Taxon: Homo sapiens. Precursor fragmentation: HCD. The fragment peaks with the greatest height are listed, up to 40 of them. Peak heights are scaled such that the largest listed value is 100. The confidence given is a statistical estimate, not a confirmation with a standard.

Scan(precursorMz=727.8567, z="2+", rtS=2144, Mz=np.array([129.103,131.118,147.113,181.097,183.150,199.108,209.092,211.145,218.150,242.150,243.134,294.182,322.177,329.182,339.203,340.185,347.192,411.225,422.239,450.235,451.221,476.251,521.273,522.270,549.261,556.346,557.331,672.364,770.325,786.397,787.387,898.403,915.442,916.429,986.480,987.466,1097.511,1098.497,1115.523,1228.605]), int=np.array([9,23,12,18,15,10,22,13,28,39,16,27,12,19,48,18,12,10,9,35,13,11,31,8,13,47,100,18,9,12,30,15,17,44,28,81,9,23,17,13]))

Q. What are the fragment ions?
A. 147.113 y1, 218.150 y2, 347.192 y3, 557.331 y5, 672.364 y6, 787.387 y7, 916.429 y8, 987.466 y9, 1115.523 y10, 1228.605 y11, 340.185 b3, 129.103 y1-H2O, 329.182 y3-H2O, 1097.511 y10-H2O, 1098.497 y10-NH3, 549.261 y10-H2O²⁺, 209.092 b2-H2O, 322.177 b3-H2O, 450.235 b4-H2O, 451.221 b4-NH3, 521.273 b5-H2O, 199.108 a2, 183.150 int. PL-CO, 211.145 int. PL, 242.150 int. LQ, 243.134 int. LQ[+0.9840], 339.203 int. PLQ, 411.225 int. PLQ[+0.9840]A

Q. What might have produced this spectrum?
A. EPLQAEDDPLQ[+0.9840]AK (prob. 99%)

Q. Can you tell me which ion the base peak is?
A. m/z 557.331 corresponds to y5, i.e. the last 5 residues (PLQAK), charge 1+.